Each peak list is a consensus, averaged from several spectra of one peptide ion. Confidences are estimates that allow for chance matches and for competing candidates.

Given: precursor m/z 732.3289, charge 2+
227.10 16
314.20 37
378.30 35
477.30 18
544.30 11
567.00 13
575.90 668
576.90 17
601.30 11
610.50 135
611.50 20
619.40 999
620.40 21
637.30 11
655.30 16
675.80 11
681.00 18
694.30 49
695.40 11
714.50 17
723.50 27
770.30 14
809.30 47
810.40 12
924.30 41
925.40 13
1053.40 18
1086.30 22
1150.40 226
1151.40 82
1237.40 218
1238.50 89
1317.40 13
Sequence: LISPEDDGC(+57.02)VC(+57.02)AK
Conf.: 0.99
Other contenders: nothing close
Mods: carbamidomethylation on C9 and carbamidomethylation on C11; Theoretical neutral mass: 1462.6432 Da; Explained intensity: 92%; Source protein: Ovostatin (P20740); Residues whose order the peaks leave open: P4-E5, G8-C9, C11-K13
Labelled peaks:
mz,ion
619.40,y11++
575.90,y10++
1150.40,y10
1237.40,y11
610.50,y11-H2O++
1238.50,y11 iso1
1151.40,y10 iso1
694.30,y6
924.30,y8
314.20,b3
378.30,y3
723.50,precursor-H2O++
1086.30,b10
477.30,y4
227.10,b2
655.30,b6
770.30,b7
925.40,y8 iso1
695.40,y6 iso1

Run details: The sample is from Gallus gallus. Fragmentation was carried out by CID. MS2 resolution: low (0.5 m/z tolerance).